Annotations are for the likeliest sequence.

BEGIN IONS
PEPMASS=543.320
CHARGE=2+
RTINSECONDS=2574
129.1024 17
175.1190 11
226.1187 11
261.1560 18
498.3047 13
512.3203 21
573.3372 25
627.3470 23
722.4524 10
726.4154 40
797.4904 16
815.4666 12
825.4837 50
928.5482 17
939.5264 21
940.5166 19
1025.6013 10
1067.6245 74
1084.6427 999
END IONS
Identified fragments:
| m/z | ion |
|---|---|
| 261.16 | y2 |
| 498.30 | b4 |
| 627.35 | b5 |
| 726.42 | b6 |
| 825.48 | b7 |
| 939.53 | b8 |
| 129.10 | y1-H2O |
| 797.49 | a7 |
ID: RIIDEVVNK, probability 90%
Chemical formula: C47H84N14O15 | Monoisotopic mass: 1084.6241 Da | Explained intensity: 14% | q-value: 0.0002 | Source protein: BAG family molecular chaperone regulator 2 (BAG2, O95816) | Location: 115-123 | Order taken from the database: R1-D4
Likely also present: RIIEPLTSR (2+, m/z 542.83): y1 175.12, b4 512.32, y5 573.34, b6 722.45, y7 815.47, y8 928.55

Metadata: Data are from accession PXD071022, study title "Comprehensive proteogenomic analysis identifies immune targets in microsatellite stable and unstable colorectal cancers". Taxonomy: Homo sapiens. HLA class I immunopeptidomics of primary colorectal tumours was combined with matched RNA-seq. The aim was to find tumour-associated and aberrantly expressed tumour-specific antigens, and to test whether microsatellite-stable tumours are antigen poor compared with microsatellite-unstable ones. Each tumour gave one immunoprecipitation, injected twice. Measurement was carried out with no protease digestion. MS/MS acquired on Orbitrap Ascend.